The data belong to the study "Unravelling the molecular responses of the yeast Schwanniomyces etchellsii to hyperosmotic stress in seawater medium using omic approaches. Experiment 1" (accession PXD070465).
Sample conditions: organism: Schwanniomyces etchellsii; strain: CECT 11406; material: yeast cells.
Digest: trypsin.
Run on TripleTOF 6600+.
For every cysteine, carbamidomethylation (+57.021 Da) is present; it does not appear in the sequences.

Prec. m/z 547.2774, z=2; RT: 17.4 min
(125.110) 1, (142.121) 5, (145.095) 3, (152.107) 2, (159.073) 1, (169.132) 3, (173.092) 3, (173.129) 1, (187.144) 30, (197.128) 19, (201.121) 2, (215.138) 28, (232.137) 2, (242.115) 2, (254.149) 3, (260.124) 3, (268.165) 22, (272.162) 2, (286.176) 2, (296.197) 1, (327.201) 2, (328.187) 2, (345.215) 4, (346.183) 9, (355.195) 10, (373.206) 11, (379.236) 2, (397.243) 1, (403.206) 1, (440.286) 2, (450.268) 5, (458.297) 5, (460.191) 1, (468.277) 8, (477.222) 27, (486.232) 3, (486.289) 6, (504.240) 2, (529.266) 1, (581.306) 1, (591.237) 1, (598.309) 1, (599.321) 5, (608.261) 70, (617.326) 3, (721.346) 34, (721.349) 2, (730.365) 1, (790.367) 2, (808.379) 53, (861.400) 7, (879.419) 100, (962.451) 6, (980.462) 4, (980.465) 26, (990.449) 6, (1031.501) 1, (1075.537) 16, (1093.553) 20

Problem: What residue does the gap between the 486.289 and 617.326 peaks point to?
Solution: The gap equals 131.037 and corresponds to methionine (M), which has a residue mass of 131.040.

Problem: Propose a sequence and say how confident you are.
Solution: {"LTASLMMNGR": "very high, 99%"}

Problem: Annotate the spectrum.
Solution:
int TA	173.092
int SL-28	173.129
a2	187.144
b2-18	197.128
int SL	201.121
b2	215.138
y2	232.137
int TAS-18	242.115
int TAS	260.124
b3-18	268.165
b3	286.176
a4	345.215
y3	346.183
b4-18	355.195
b4	373.206
a5	458.297
y4-17	460.191
b5-18	468.277
y4	477.222
b5	486.289
y5-17	591.237
b6-18	599.321
y5	608.261
b6	617.326
y6	721.349
b7-18	730.365
y7-18	790.367
y7	808.379
y8-18	861.400
y8	879.419
y9-18	962.451
y9	980.465